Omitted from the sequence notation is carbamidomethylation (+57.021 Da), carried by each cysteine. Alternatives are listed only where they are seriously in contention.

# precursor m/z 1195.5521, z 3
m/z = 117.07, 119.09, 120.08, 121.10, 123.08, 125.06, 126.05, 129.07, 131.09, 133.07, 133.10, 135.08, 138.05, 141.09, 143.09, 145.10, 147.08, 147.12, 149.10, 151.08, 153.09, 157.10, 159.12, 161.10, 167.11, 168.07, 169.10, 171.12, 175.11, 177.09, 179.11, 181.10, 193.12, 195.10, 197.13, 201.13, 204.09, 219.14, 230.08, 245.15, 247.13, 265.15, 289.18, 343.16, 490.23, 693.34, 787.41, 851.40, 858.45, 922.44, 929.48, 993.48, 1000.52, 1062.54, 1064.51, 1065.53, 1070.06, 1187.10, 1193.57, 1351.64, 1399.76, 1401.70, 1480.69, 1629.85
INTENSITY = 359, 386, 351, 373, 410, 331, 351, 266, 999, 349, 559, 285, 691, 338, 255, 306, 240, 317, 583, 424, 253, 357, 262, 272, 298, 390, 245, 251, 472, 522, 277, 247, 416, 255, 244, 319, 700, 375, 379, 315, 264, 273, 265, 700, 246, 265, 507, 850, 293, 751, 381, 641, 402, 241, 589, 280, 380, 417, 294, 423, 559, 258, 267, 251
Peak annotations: y7 693.34 | y9 +GT 851.40 | y10 +A 922.44 | y11 +A 993.48 | y12 +A 1064.51 | y13 +E 1193.57 | y15 +GT 1351.64 | y16 +E 1480.69 | b2 +ND 230.08 | b3 +L 343.16 | b4 +F 490.23 | b9 1065.53 | b12 +HQA 1401.70 | y9-CH4SO 787.41 | y10-CH4SO 858.45 | y11-CH4SO 929.48 | y12-CH4SO 1000.52 | F immonium 120.08
Assignment: NDLFLSEVFHQAM[+15.9949]VDVNEEGTEAAAGTGGVM[+15.9949]TGR, probability 0.90
Error: +4.2 ppm
Share of listed intensity explained: 32%
Bonds covered: 13 of 33
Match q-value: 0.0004
Protein: Plasminogen activator inhibitor 2 (SERPINB2, P05120)
Location: 347-380
Measured neutral mass: 3583.634 Da

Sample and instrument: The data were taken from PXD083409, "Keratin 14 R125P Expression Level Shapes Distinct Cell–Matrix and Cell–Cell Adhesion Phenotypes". The sample was sourced from Homo sapiens. Experimental condition: material: integrin adhesion complexes from keratinocytes; time: 72 h culture; extract: DTBP-crosslinked integrin adhesion complex isolation, in-gel trypsin digestion. The protease here was trypsin. Acquisition was done on Q Exactive HF.